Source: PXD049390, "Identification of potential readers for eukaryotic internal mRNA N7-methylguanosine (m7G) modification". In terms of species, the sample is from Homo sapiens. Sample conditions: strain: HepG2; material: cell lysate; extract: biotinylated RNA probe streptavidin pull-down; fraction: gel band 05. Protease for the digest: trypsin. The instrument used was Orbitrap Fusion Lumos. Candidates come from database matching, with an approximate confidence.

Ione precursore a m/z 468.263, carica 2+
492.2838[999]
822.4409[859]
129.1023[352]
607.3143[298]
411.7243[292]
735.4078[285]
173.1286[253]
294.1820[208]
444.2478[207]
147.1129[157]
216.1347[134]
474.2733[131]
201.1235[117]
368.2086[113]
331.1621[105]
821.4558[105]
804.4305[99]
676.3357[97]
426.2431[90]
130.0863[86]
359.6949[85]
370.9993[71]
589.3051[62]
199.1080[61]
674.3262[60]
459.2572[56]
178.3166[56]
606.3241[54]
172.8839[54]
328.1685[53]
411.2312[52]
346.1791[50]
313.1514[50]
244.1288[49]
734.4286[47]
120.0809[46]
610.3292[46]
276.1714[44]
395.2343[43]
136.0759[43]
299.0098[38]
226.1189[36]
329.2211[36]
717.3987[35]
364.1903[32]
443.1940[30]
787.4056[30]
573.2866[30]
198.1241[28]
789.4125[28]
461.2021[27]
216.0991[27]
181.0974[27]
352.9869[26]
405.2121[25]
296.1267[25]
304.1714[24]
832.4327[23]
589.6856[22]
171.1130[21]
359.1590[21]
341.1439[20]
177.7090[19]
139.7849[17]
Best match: ISKN(+0.98)PTFK (prob. 99%)
Mods: deamidation on N4; Theoretical neutral mass: 934.5124 Da; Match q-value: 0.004; Taxon: Homo sapiens; Measured neutral mass: 934.511 Da
Explained peaks: 147.1129 = y1, 294.1820 = y2, 395.2343 = y3, 492.2838 = y4, 607.3143 = y5, 735.4078 = y6, 368.2086 = y6^2+, 822.4409 = y7, 411.7243 = y7^2+, 201.1235 = b2, 329.2211 = b3, 444.2478 = b4, 789.4125 = b7, 129.1023 = y1-18, 130.0863 = y1-17, 276.1714 = y2-18, 474.2733 = y4-18, 589.3051 = y5-18, 717.3987 = y6-18, 359.6949 = y6-17^2+, 804.4305 = y7-18, 426.2431 = b4-18, 173.1286 = a2, 459.2572 = parent-18^2+, 171.1130 = internal-PT-28, 181.0974 = internal-PT-18, 198.1241 = internal-SK-18, 199.1080 = internal-PT, 216.1347 = internal-SK, 244.1288 = internal-KN(+0.98), 313.1514 = internal-SKN(+0.98)-18, 328.1685 = internal-PTF-18, 331.1621 = internal-SKN(+0.98), 346.1791 = internal-PTF, 461.2021 = internal-N(+0.98)PTF, 120.0809 = imm(F)